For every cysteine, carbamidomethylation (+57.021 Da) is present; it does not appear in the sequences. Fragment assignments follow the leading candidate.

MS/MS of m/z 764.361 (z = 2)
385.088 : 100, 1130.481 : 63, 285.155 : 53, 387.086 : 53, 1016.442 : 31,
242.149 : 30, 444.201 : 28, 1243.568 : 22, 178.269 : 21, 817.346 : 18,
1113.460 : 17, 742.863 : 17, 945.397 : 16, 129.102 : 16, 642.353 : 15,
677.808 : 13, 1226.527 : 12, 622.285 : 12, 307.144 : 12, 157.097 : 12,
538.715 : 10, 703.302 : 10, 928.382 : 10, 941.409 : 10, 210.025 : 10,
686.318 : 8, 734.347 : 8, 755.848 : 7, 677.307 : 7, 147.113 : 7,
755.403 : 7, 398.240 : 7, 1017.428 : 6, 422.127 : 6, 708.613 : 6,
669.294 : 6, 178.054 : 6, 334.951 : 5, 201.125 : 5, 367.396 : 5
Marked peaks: y1 +K (147.113), y2 +C (307.144), y3 +H (444.201), y5 +CV (703.302), y6 +N (817.346), y7 +Q (945.397), y8 +A (1016.442), y9 +N (1130.481), y10 +I (1243.568), y10²⁺ (622.285), y11²⁺ +Q (686.318), b1 +[+43.0058]-L (157.097), b2 +Q (285.155), b3 +I (398.240), y7-NH3 (928.382), y9-NH3 (1113.460), y10-NH3 (1226.527), y11-NH3²⁺ (677.808), a1 (129.102), prec-NH3²⁺ (755.848), int. QI (242.149)
Proposed peptides: {"[+43.0058]-LQINAQNCVHCK": 0.85, "something unlisted": 0.15}
Modified residues: carbamylation on the N-terminus; Chemical formula: C61H102N22O20S2; Bonds covered: 10 of 11; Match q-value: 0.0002; Species: Mus musculus

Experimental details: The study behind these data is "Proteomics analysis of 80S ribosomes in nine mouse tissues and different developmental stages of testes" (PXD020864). Derived from Mus musculus. The sample: material: kidney; time: adult; extract: 80S ribosome (monosome) proteins. The protease here was trypsin. The fragmentation method was HCD, and the measurements were made on Orbitrap Fusion Lumos.